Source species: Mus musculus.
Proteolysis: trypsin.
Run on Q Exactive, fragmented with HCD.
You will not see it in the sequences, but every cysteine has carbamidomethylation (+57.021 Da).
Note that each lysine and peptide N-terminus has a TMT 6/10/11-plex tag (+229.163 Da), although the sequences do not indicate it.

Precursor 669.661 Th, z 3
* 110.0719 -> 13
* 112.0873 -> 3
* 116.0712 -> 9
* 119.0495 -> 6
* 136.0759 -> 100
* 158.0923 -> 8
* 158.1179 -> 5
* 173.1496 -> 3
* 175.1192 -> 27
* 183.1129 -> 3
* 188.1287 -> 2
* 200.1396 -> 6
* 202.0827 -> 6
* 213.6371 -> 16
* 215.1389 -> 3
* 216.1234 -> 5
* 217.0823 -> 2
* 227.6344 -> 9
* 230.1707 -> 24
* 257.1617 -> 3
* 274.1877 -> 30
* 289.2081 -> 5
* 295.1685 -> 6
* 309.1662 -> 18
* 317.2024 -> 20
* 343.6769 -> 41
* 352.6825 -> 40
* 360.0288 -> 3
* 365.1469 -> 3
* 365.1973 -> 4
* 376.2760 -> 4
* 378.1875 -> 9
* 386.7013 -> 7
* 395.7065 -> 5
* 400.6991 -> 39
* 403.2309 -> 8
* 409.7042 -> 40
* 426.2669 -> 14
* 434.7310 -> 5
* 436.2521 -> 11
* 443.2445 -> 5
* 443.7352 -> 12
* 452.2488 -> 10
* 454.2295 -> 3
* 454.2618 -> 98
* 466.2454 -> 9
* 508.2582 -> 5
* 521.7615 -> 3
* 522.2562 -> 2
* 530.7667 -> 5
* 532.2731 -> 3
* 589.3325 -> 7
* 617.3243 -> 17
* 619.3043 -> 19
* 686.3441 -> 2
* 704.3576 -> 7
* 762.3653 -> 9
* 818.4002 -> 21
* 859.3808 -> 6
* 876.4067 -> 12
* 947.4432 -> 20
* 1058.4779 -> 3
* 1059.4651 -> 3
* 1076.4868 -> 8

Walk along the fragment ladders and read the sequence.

The precursor ion at m/z 669.661 carries charge 3+, so its neutral mass is 2005.961 Da.

Beginning at water plus a proton (19.018), read the y ions from the C-terminus:
y1 175.1192: +156.1014 = R
y2 274.1877: +99.0685 = V
y3 403.2309: +129.0432 = E
y4 532.2731: +129.0422 = E
y5 619.3043: +87.0312 = S
y6 762.3653: +143.0610 = E(+14.02)
y7 876.4067: +114.0414 = N
y8 947.4432: +71.0365 = A
y9 1076.4868: +129.0436 = E
Remainder from the last y ion to MH+: 930.48 = a gap, not read here

Here is the b series, read from the N-terminus and starting from a proton (1.007):
b1 317.2024: +316.1951 = S with the terminal +229.16
b2 454.2618: +137.0594 = H
b3 617.3243: +163.0625 = Y
b4 704.3576: +87.0333 = S
b5 818.4002: +114.0426 = N

The complement of y 1076.4868 lies 113.09 from b 818.4002: L/I

Peptide match SHYSNIEANE[+14.0157]SEEVR; calc. mass 2005.954 Da. Note that the steps do not separate L from I.

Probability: 0.90
Peak annotations: 136.0759 immonium Y, 454.2618 b2, 343.6769 b4-H2O++, 352.6825 b4++, 409.7042 b5++, 400.6991 b5-H2O++, 274.1877 y2, 175.1192 y1, 230.1707 intact tag, 818.4002 b5, 317.2024 b1, 947.4432 y8, 619.3043 y5, 309.1662 b3++, 617.3243 b3, 426.2669 a2, 110.0719 immonium H, 876.4067 y7, 436.2521 b2-H2O, 762.3653 y6, 466.2454 b6++, 227.6344 b2++, 158.0923 y1-NH3, 403.2309 y3, 1076.4868 y9, 704.3576 b4, 589.3325 a3, 202.0827 int SN, 859.3808 y7-NH3, 530.7667 b7++, 289.2081 a1, 257.1617 y2-NH3, 532.2731 y4, 112.0873 immonium R-NH3, 365.1469 int YSN, 1058.4779 y9-H2O, 521.7615 b7-H2O++, 1059.4651 y9-NH3, 522.2562 b7-NH3++, 217.0823 int SE, 686.3441 b4-H2O